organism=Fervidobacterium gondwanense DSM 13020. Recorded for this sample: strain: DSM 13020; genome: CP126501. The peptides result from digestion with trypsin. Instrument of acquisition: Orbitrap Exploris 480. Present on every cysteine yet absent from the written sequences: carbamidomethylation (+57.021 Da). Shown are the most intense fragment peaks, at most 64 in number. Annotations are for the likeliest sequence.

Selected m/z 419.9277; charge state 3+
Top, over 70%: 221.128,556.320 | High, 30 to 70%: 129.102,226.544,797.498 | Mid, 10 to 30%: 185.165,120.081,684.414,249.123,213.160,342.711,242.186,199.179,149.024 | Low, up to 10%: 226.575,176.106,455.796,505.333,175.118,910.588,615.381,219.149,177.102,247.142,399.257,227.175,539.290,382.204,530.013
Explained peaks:
y1+: 175.118
y5+: 556.320
y6+: 684.414
y6++: 342.711
y7+: 797.498
y7++: 399.257
y8+: 910.588
y8++: 455.796
y9++: 505.333
b2+: 249.123
y5-NH3+: 539.290
a2+: 221.128
int(VI-CO): 185.165
int(IL-CO): 199.179
int(VI): 213.160
int(FV-CO): 219.149
int(IL): 227.175
int(LK): 242.186
int(FV): 247.142
immonium F: 120.081
Likeliest peptide: TFVILKPNAVR
P(correct): 99%
Elemental formula: C59H100N16O14
Matched intensity: 74%
Bonds covered: 6 of 10
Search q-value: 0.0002